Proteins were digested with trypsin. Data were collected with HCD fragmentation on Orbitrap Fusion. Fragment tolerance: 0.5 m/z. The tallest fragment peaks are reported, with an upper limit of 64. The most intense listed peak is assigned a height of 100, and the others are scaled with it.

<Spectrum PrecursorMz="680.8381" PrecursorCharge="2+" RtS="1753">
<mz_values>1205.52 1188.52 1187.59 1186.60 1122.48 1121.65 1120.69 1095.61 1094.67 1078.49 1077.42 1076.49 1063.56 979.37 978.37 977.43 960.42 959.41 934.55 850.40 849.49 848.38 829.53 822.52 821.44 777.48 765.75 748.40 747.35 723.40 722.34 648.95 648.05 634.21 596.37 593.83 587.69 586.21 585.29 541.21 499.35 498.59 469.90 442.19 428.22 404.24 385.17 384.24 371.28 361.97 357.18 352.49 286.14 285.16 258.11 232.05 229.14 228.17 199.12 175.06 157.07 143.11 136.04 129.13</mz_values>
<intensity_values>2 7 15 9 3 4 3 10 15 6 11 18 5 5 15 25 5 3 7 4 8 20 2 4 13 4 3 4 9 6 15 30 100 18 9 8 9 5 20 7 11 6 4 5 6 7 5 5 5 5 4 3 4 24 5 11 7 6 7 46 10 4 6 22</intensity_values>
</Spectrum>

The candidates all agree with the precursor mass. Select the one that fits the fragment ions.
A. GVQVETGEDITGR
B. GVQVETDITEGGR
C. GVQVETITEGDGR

GVQVETITEGDGR, candidate C. Count of matched b and y ions: 10 for A, 10 for B and 12 for C.

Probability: 99%
Interpreted peaks: 129.13: a2 | 157.07: b2 | 175.06: y1 | 232.05: y2 | 285.16: b3 | 384.24: b4 | 404.24: y4 | 596.37: b6-H2O | 634.21: y6 | 747.35: y7 | 748.40: y7 M+1 | 848.38: y8 | 849.49: y8 M+1 | 959.41: y9-H2O | 960.42: y9-NH3 | 977.43: y9 | 978.37: y9 M+1 | 1076.49: y10 | 1077.42: y10 M+1 | 1186.60: b12 | 1187.59: y11-NH3 | 1188.52: y11-NH3 M+1